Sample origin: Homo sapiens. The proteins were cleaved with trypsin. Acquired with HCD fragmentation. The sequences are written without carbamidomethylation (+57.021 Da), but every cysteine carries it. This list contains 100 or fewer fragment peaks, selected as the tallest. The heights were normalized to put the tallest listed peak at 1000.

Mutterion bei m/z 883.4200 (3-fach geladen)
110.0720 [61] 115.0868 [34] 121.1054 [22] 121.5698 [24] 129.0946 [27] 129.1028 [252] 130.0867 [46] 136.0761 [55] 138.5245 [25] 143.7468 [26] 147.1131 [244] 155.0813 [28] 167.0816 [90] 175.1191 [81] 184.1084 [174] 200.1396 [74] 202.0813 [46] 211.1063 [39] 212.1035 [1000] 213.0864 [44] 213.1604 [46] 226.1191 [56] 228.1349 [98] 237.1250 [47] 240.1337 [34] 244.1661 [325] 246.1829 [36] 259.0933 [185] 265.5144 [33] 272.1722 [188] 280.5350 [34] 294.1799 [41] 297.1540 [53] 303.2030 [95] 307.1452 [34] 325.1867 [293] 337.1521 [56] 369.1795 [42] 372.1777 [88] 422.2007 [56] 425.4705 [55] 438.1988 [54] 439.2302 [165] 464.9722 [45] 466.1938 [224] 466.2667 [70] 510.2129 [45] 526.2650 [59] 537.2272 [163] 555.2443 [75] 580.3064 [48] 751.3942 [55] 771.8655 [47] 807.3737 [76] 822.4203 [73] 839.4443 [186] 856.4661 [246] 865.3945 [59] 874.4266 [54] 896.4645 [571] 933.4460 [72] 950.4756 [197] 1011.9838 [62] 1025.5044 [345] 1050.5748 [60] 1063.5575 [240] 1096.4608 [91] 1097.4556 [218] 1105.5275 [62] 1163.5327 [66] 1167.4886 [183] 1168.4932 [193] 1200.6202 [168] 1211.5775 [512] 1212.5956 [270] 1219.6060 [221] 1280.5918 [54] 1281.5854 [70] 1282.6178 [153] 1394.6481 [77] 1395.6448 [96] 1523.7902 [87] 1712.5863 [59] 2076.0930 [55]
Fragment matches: 147.1131: y1 +K, 246.1829: y2 +V, 303.2030: y3 +G, 466.2667: y4 +Y, 580.3064: y5 +N, 822.4203: y7 +QN, 950.4756: y8 +Q, 1063.5575: y9 +L, 1200.6202: y10 +H, 933.4460: y16++, 1105.5275: y20++, 212.1035: b2 +PN, 325.1867: b3 +L, 439.2302: b4 +N, 526.2650: b5 +S, 129.1028: y1-H2O, 130.0867: y1-NH3, 422.2007: b4-NH3, 184.1084: a2, 110.0720: imm. H, 136.0761: imm. Y
Rank 1: PNLNSTGVNMM(ox)SSVHLQQNNYGVK, 0.50; alternatively PNLNSTGVNM(ox)MSSVHLQQNNYGVK, 0.35
The site of the modification is ambiguous.
Protein match: Activity-dependent neuroprotector homeobox protein (ADNP, Q9H2P0); Position in protein: 312-335; Organism: Homo sapiens; Measured neutral mass: 2647.238 Da